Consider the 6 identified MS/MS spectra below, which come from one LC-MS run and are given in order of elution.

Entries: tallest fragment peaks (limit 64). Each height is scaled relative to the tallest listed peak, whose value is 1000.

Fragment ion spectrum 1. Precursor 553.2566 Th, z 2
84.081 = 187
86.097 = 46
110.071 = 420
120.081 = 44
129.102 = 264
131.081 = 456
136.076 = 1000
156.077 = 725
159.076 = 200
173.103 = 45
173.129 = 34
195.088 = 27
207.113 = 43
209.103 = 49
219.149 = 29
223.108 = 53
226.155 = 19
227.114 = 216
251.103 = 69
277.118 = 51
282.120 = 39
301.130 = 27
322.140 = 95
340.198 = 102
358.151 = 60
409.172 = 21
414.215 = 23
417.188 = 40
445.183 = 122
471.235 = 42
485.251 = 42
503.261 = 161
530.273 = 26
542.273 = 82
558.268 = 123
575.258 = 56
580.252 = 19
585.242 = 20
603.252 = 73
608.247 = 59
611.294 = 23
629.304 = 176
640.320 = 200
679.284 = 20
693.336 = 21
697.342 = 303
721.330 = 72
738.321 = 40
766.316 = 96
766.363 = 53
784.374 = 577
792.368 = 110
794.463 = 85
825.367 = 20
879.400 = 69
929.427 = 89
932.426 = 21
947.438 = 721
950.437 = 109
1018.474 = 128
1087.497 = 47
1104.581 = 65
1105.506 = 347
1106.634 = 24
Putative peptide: SAYSGHYIAH - 99%
Precursor error: -0.2 ppm; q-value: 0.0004; Taxon: Homo sapiens
Annotation: 156.08 (y1+) | 227.11 (y2+) | 340.20 (y3+) | 503.26 (y4+) | 640.32 (y5+) | 697.34 (y6+) | 784.37 (y7+) | 947.44 (y8+) | 1018.47 (y9+) | 159.08 (b2+) | 322.14 (b3+) | 409.17 (b4+) | 603.25 (b6+) | 766.32 (b7+) | 879.40 (b8+) | 950.44 (b9+) | 209.10 (y2-H2O+) | 485.25 (y4-H2O+) | 766.36 (y7-H2O+) | 929.43 (y8-H2O+) | 585.24 (b6-H2O+) | 932.43 (b9-H2O+) | 131.08 (a2+) | 575.26 (a6+) | 738.32 (a7+) | 1105.51 (parent+) | 195.09 (GH internal) | 223.11 (YS-CO internal) | 251.10 (YS internal) | 282.12 (SGH internal) | 301.13 (HY internal) | 358.15 (GHY internal) | 414.22 (HYI internal) | 445.18 (YSGH internal) | 471.24 (GHYI internal) | 86.10 (immonium L/I) | 110.07 (immonium H) | 136.08 (immonium Y)

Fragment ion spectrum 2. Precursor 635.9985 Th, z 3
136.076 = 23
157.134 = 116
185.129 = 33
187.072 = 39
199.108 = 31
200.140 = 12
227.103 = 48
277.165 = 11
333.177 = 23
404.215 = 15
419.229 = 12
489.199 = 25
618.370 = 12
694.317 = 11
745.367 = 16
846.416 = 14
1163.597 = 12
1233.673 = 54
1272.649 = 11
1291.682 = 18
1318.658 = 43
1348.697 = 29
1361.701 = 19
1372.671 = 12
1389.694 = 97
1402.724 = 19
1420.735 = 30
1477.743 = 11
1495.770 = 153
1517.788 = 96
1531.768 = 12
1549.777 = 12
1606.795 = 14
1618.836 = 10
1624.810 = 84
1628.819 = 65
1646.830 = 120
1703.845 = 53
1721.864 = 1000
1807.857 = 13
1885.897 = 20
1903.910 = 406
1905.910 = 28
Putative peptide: ALPEFDGKRFQNVAKEG - 90%
Precursor error: -0.4 ppm; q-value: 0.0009
Annotation: 333.18 (y3+) | 404.22 (y4+) | 1233.67 (y11+) | 1348.70 (y12+) | 1495.77 (y13+) | 1624.81 (y14+) | 1721.86 (y15+) | 185.13 (b2+) | 187.07 (y2-H2O+) | 1606.80 (y14-H2O+) | 1703.85 (y15-H2O+) | 1272.65 (b11-NH3+) | 157.13 (a2+) | 199.11 (PE-CO internal) | 200.14 (AK internal) | 227.10 (PE internal) | 489.20 (PEFD internal)

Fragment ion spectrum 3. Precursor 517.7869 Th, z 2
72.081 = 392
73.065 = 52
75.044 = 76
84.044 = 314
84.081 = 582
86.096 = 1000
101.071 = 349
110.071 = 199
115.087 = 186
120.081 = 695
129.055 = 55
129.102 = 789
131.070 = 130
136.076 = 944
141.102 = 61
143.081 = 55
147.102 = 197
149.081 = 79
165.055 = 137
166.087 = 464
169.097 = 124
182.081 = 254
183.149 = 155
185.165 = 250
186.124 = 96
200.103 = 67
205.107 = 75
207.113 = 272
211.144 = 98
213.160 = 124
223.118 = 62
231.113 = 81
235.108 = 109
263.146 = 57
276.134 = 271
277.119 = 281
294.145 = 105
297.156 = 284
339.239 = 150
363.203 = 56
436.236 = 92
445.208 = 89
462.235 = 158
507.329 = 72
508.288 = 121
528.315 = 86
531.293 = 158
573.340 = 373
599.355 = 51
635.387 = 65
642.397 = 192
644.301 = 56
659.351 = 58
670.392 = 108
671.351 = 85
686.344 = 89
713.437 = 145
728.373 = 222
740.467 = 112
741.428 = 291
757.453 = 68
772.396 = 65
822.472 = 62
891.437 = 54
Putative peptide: YAKPIPAQF - 99%
Precursor error: -0.4 ppm; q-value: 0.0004; Taxon: Homo sapiens
Annotation: 166.09 (y1+) | 294.15 (y2+) | 462.24 (y4+) | 235.11 (b2+) | 363.20 (b3+) | 573.34 (b5+) | 670.39 (b6+) | 741.43 (b7+) | 276.13 (y2-H2O+) | 277.12 (y2-NH3+) | 445.21 (y4-NH3+) | 207.11 (a2+) | 642.40 (a6+) | 713.44 (a7+) | 297.16 (PAQ internal) | 339.24 (KPI internal) | 84.04 (immonium Q-NH3) | 84.08 (immonium K-NH3) | 86.10 (immonium L/I) | 101.07 (immonium Q) | 120.08 (immonium F) | 136.08 (immonium Y)
Another precursor seems to contribute: AAYGYGIRY/2 at m/z 517.26, with 143.08 (b2+) | 182.08 (y1+) | 508.29 (y4+) | 671.35 (y5+) | 728.37 (y6+) | 891.44 (y7+)

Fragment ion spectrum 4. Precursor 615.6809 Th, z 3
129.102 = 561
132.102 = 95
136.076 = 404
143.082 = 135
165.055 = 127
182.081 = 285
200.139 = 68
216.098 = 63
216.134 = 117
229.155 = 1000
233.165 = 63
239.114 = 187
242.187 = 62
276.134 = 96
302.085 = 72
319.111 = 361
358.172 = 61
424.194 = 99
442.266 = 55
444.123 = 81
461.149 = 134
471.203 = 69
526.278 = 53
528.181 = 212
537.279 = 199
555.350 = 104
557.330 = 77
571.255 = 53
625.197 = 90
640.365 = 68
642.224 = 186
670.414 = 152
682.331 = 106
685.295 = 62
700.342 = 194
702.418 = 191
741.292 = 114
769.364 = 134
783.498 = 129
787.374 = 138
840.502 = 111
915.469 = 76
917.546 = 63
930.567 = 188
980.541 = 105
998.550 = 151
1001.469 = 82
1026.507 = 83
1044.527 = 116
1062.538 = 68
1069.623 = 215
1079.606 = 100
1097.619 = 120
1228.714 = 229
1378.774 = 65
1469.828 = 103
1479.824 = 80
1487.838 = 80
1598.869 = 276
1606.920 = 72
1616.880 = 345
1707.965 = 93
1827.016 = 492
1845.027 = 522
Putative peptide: HTGQLYSKFLLKAEPL - 99%
Precursor error: +0.7 ppm; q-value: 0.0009; Taxon: Homo sapiens
Annotation: 132.10 (y1+) | 229.16 (y2+) | 557.33 (y5+) | 670.41 (y6+) | 783.50 (y7+) | 930.57 (y8+) | 1606.92 (y14+) | 1707.97 (y15+) | 239.11 (b2+) | 424.19 (b4+) | 537.28 (b5+) | 700.34 (b6+) | 787.37 (b7+) | 915.47 (b8+) | 1062.54 (b9+) | 1487.84 (b13+) | 1616.88 (b14+) | 702.42 (y12-H2O++) | 682.33 (b6-H2O+) | 769.36 (b7-H2O+) | 1044.53 (b9-H2O+) | 1469.83 (b13-H2O+) | 1598.87 (b14-H2O+) | 1845.03 (parent+) | 200.14 (KA internal) | 216.13 (SK internal) | 242.19 (LK internal) | 442.27 (LKAE internal) | 136.08 (immonium Y)

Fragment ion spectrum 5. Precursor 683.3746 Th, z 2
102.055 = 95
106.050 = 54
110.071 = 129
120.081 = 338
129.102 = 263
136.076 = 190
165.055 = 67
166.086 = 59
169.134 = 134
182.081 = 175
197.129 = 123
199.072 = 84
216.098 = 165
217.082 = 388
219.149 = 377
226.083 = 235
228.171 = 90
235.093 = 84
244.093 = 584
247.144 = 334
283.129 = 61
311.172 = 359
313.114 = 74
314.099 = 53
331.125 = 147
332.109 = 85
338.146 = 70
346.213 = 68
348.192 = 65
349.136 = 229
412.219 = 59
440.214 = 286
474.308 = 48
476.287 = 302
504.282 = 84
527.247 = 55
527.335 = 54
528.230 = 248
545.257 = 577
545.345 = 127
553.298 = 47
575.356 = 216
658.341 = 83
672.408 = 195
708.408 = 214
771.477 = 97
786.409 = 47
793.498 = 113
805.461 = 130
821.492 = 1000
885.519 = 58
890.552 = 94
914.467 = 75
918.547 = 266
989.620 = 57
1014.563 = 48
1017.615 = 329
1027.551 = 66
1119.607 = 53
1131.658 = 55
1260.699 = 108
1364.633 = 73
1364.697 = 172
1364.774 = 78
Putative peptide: FVVKAYLPVNES - 99%
Precursor error: +0.5 ppm; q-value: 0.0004; Taxon: Homo sapiens
Annotation: 106.05 (y1+) | 235.09 (y2+) | 349.14 (y3+) | 545.26 (y5+) | 658.34 (y6+) | 1119.61 (y10+) | 247.14 (b2+) | 346.21 (b3+) | 474.31 (b4+) | 545.35 (b5+) | 708.41 (b6+) | 821.49 (b7+) | 918.55 (b8+) | 1017.62 (b9+) | 1131.66 (b10+) | 1260.70 (b11+) | 217.08 (y2-H2O+) | 331.13 (y3-H2O+) | 332.11 (y3-NH3+) | 527.25 (y5-H2O+) | 528.23 (y5-NH3+) | 527.34 (b5-H2O+) | 219.15 (a2+) | 793.50 (a7+) | 890.55 (a8+) | 989.62 (a9+) | 169.13 (PV-CO internal) | 197.13 (PV internal) | 216.10 (NE-CO internal) | 226.08 (NE-H2O internal) | 228.17 (VK internal) | 244.09 (NE internal) | 311.17 (PVN internal) | 348.19 (AYL internal) | 440.21 (PVNE internal) | 476.29 (KAYL internal) | 102.06 (immonium E) | 120.08 (immonium F) | 136.08 (immonium Y)

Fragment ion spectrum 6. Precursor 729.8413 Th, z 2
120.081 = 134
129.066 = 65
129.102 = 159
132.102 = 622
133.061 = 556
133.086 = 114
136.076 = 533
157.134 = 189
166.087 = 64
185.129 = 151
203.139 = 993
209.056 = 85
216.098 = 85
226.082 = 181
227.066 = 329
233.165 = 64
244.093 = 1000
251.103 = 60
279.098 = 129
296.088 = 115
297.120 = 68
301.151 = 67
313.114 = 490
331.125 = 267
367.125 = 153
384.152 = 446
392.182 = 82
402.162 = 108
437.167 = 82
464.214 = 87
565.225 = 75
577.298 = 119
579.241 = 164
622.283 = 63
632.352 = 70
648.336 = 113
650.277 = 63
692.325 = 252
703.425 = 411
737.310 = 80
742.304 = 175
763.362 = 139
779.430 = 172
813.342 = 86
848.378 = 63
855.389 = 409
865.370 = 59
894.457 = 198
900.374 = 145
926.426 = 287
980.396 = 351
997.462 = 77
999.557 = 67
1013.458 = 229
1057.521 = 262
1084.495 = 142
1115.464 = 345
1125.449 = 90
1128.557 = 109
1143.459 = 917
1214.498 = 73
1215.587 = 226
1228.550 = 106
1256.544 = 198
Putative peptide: DQSAYDGKDYIAL - 99%
Precursor error: +0.4 ppm; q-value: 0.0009; Taxon: Homo sapiens
Annotation: 132.10 (y1+) | 203.14 (y2+) | 779.43 (y7+) | 894.46 (y8+) | 1057.52 (y9+) | 1128.56 (y10+) | 1215.59 (y11+) | 244.09 (b2+) | 331.13 (b3+) | 402.16 (b4+) | 565.23 (b5+) | 865.37 (b8+) | 980.40 (b9+) | 1143.46 (b10+) | 1256.54 (b11+) | 185.13 (y2-H2O+) | 226.08 (b2-H2O+) | 227.07 (b2-NH3+) | 313.11 (b3-H2O+) | 384.15 (b4-H2O+) | 1125.45 (b10-H2O+) | 216.10 (a2+) | 1115.46 (a10+) | 1228.55 (a11+) | 251.10 (YD-CO internal) | 279.10 (YD internal) | 301.15 (DGK internal) | 392.18 (DYI internal) | 437.17 (SAYD internal) | 464.21 (YDGK internal) | 136.08 (immonium Y)

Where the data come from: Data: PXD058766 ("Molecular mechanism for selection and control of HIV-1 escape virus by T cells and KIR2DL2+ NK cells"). The study covers Homo sapiens and Human immunodeficiency virus 1. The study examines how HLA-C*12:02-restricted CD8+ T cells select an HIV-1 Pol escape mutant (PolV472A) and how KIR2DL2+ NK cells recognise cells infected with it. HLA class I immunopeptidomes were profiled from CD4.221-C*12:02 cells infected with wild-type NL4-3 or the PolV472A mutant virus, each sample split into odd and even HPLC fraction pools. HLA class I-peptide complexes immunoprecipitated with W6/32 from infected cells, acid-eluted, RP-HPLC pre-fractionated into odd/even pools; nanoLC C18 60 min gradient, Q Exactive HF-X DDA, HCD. Sample details: strain: CD4.221-C*12:02; material: B lymphoblastoid cells; treatment: HIV-1 NL4-3 PolV472A infection; genotype: virus Pol V472A mutant; time: 3 days post infection; extract: HLA class I peptides (W6/32 immunoprecipitation); fraction: even fraction pool. The peptides under study were measured in the absence of a protease digestion step.